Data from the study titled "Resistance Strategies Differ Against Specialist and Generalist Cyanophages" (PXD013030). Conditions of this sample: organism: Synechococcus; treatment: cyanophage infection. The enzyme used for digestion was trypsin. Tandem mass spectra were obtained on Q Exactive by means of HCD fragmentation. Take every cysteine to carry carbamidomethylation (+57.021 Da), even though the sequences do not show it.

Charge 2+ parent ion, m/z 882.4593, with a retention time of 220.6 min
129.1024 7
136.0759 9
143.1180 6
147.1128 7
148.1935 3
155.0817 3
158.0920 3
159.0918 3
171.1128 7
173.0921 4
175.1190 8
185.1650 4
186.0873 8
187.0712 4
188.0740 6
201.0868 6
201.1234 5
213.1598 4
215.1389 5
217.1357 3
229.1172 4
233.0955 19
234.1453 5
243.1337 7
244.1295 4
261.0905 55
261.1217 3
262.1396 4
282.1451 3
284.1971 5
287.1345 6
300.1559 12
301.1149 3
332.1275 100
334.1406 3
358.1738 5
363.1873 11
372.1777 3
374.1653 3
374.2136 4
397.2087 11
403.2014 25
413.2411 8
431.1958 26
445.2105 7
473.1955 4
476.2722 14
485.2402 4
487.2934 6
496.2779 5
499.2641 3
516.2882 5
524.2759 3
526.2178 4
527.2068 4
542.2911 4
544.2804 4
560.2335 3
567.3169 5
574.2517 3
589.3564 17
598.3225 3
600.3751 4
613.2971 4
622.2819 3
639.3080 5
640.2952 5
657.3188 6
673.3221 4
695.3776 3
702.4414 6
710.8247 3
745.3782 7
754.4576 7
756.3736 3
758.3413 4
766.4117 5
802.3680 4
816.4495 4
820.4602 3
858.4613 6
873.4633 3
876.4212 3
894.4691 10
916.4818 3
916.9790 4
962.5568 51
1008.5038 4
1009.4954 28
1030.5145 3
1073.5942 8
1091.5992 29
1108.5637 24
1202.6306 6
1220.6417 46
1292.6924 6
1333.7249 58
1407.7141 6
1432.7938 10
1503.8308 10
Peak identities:
b3 332.1275
y11 1333.7249
b2 261.0905
y8 962.5568
y10 1220.6417
y9 1091.5992
b4 431.1958
a4 403.2014
a2 233.0955
y5 589.3564
y4 476.2722
internal EAV 300.1559
y3 363.1873
y13 1503.8308
y12 1432.7938
immonium Y 136.0759
internal EAVL 413.2411
y9-H2O 1073.5942
internal LE 243.1337
y1-H2O 129.1024
internal AV 171.1128
y1 147.1128
internal AV-CO 143.1180
internal EA 201.0868
y6 702.4414
y10-H2O 1202.6306
internal PYIL 487.2934
a5 516.2882
internal AVL 284.1971
internal LT 215.1389
internal EA-CO 173.0921
b6 673.3221
b5 544.2804
b7 802.3680
y2 262.1396
internal VL 213.1598
internal PYILL 600.3751
y2-H2O 244.1295
internal VL-CO 185.1650
internal LEE 372.1777
internal PY 261.1217
precursor-H2O++ 873.4633
internal EAV-H2O 282.1451
Best match: MEAVLEEPYILLTDK, secure
PTMs: none; Calculated monoisotopic mass: 1762.9063 Da; Precursor neutral mass: 1762.904 Da; Order not fixed by the main ion series: M1-E2, P8-Y9